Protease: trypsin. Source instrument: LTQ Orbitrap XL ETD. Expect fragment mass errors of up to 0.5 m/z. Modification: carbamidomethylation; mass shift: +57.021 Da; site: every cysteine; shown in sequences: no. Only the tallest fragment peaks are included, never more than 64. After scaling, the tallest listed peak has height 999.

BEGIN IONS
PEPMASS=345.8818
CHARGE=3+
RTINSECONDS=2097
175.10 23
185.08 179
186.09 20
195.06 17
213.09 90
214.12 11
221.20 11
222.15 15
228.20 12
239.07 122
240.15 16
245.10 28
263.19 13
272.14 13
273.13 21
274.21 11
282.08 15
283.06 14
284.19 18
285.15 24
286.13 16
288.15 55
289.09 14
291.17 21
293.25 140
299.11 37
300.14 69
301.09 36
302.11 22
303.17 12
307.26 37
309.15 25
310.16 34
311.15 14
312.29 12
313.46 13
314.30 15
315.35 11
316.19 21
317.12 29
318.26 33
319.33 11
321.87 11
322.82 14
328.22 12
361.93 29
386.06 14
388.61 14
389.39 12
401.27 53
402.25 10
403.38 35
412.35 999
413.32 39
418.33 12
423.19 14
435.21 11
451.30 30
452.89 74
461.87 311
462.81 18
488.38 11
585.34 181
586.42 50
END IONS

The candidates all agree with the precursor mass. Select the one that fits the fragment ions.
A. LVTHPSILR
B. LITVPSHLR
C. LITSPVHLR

Answer A: LVTHPSILR. How many b and y ions match? 15 for A, 5 for B and 6 for C.

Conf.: 99%
Matched peaks: y7++ = 412.35, y8++ = 461.87, y5+ = 585.34, a2+ = 185.08, y5++ = 293.25, b2+ = 213.09, y2+ = 288.15, y3+ = 401.27, y5+ iso1 = 586.42, b6++ = 318.26, b4+ = 451.30, y1+ = 175.10, y3+ iso1 = 402.25